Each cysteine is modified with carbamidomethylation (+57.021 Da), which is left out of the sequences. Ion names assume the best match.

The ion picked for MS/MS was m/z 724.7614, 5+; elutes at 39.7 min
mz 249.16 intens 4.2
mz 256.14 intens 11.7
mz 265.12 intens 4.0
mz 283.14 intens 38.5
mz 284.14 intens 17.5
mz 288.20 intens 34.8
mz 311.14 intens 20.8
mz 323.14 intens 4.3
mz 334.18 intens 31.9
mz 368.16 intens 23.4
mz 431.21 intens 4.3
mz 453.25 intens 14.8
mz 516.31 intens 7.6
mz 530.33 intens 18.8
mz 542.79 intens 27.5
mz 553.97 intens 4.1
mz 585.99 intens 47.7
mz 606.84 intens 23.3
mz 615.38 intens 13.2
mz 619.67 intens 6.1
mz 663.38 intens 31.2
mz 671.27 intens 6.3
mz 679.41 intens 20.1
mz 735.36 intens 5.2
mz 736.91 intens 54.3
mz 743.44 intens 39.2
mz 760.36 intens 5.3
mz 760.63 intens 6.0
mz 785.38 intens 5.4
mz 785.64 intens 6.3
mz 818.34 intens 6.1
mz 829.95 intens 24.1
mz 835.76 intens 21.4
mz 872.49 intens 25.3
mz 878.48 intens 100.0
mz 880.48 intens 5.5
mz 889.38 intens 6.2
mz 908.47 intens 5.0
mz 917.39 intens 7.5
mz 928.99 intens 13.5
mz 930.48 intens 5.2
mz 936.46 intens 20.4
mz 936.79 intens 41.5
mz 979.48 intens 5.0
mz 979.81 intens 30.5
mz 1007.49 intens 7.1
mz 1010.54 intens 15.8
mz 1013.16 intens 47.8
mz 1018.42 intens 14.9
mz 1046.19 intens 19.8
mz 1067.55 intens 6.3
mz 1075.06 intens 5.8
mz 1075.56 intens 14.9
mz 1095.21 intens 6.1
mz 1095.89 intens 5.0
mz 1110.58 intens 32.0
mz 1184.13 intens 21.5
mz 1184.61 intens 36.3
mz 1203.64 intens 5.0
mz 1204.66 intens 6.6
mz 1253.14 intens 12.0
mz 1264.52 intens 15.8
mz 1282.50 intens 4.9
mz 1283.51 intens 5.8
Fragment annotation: {"530.33": "y4", "542.79": "y9++", "606.84": "y10++ +K", "663.38": "y11++ +I", "736.91": "y12++ +F", "829.95": "y13++ +W", "878.48": "y14++ +P", "585.99": "y14+++", "928.99": "y15++ +T", "619.67": "y15+++", "1010.54": "y16++ +Y", "1075.06": "y17++ +E", "1110.58": "y18++ +A", "1184.13": "y19++ +F", "936.46": "y23+++", "979.48": "y24+++ +E", "1013.16": "y25+++ +T", "1046.19": "y26+++ +V", "1095.21": "y27+++ +F", "334.18": "b3 +LGY", "1067.55": "y9-NH3", "256.14": "PW-CO internal", "265.12": "YT internal", "283.14": "YF-CO internal", "284.14": "PW internal", "311.14": "YF internal", "368.16": "GYF internal", "431.21": "PWF internal", "936.79": "y23+++ iso1", "979.81": "y24+++ iso1", "1075.56": "y17++ iso1"}
Suggested sequence: LGYFVTESSEHFAEYTPWFIKPGREDLIER picked at isotope +3 (confidence 99%)
Modified residues: none; Molecular formula: C169H242N40O49; Calculated mass: 3615.7674 Da; Share of listed intensity explained: 67%; Bonds covered: 17 of 29; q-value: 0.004; Measured neutral mass: 3618.771 Da (M+3 peak); Residues whose order the peaks leave open: L1-Y3, S8-H11, P22-D26, L27-R30

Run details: The protease here was trypsin. Spectra from Q Exactive, fragmentation method HCD.